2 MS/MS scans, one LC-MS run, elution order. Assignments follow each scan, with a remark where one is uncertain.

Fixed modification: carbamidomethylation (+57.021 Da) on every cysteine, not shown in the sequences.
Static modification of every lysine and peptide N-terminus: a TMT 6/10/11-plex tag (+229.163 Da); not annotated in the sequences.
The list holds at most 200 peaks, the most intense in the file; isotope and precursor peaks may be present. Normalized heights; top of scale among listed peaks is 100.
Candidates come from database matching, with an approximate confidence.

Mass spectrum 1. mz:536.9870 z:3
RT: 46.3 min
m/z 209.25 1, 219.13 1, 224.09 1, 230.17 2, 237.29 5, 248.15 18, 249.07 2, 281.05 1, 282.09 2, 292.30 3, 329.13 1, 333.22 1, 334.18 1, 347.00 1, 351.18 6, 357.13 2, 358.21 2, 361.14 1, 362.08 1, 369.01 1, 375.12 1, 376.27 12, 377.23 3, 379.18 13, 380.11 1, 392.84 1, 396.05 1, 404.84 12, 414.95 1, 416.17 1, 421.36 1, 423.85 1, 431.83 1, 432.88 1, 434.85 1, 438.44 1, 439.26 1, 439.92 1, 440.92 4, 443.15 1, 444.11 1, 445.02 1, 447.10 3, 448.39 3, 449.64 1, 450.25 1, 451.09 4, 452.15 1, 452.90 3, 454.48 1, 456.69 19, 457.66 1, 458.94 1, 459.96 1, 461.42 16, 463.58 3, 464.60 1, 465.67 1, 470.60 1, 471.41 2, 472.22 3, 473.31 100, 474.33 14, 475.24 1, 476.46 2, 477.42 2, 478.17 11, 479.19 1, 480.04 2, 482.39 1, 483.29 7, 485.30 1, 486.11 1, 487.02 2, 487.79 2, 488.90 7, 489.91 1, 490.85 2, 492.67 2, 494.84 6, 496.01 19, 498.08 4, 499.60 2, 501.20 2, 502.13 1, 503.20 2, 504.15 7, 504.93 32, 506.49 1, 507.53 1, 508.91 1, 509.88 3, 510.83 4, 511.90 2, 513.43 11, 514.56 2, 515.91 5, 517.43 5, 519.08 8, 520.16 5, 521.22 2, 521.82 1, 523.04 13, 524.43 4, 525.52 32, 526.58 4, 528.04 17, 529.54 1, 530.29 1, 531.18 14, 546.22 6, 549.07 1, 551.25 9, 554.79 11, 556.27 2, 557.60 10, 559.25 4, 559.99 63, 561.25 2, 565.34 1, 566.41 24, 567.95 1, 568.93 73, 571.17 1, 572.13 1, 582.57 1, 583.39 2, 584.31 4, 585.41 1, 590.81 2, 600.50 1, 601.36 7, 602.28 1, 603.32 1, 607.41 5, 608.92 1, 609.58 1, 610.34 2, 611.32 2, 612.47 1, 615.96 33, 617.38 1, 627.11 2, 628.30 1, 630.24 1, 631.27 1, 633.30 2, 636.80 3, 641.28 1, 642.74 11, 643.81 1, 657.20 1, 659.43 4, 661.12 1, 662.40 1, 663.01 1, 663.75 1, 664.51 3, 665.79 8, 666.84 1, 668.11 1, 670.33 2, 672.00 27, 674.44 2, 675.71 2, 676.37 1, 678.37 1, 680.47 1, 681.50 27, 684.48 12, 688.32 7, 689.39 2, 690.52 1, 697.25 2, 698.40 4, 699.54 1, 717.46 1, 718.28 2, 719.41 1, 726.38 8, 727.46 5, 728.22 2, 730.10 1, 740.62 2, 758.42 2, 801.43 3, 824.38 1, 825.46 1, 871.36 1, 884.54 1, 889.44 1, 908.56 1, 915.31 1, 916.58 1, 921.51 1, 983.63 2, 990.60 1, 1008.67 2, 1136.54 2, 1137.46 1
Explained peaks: none made
Call: none found
Observed mass: 1607.939 Da

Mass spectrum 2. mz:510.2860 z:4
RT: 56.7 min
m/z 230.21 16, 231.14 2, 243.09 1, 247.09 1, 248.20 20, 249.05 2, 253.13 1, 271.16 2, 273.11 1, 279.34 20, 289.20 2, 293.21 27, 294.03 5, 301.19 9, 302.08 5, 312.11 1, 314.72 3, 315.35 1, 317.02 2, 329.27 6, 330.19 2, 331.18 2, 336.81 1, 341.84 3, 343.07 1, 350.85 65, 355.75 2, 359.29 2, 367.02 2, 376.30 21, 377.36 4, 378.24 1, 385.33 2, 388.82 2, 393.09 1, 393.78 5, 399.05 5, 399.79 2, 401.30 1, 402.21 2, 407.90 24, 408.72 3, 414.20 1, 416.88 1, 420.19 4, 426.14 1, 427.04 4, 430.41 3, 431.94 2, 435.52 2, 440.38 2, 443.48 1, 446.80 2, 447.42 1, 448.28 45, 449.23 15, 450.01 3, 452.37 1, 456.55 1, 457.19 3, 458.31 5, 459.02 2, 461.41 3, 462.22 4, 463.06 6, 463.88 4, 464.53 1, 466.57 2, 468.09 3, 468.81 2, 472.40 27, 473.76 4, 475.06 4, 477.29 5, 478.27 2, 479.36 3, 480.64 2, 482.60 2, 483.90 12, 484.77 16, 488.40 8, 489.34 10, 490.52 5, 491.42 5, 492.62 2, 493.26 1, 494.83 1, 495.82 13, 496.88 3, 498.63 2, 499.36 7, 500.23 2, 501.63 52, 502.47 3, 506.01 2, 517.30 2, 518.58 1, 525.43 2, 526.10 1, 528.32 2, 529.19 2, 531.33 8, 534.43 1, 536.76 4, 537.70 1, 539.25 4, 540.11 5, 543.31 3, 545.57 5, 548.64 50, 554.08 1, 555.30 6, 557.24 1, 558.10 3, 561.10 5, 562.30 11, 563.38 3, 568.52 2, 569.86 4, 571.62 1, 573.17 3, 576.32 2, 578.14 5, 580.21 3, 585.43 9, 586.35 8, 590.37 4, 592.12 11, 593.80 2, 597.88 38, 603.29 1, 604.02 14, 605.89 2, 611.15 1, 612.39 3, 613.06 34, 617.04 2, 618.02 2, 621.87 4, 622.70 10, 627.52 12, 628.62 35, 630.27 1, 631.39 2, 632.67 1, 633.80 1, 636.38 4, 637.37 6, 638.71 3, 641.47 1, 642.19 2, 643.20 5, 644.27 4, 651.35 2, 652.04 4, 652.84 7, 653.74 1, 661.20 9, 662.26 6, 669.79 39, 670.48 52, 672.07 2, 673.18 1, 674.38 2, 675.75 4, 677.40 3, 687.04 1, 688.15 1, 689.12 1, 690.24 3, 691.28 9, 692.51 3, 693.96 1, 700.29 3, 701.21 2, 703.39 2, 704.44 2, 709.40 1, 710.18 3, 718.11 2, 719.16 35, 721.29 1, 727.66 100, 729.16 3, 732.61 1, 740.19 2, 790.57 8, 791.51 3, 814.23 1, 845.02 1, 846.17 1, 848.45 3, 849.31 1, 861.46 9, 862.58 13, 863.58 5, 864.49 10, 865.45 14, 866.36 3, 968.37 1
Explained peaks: none made
Call: no peptide assigned
Observed mass: 2037.115 Da

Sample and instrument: Sample: Homo sapiens. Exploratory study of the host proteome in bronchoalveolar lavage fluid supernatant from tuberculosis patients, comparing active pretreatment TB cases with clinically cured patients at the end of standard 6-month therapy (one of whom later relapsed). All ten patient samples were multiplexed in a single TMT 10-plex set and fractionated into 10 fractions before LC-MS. BALF supernatant filtered, concentrated, albumin/IgG depleted, acetone precipitated, FASP trypsin digestion, TMT 10-plex labelling, pooled, C18 StageTip high-pH fractionation (10 fractions); nanoLC C18, Orbitrap Fusion Lumos, positive DDA SPS-MS3. Experimental condition: material: bronchoalveolar lavage fluid supernatant; mixed groups: active TB pretreatment and end of treatment in one TMT set; extract: albumin and IgG depleted, C18 StageTip fractionated peptides; fraction: fraction 7. The peptides come from proteins digested with trypsin. Which instrument and fragmentation? Orbitrap Fusion Lumos and CID. Low-resolution MS/MS; allow 0.5 m/z on fragment masses.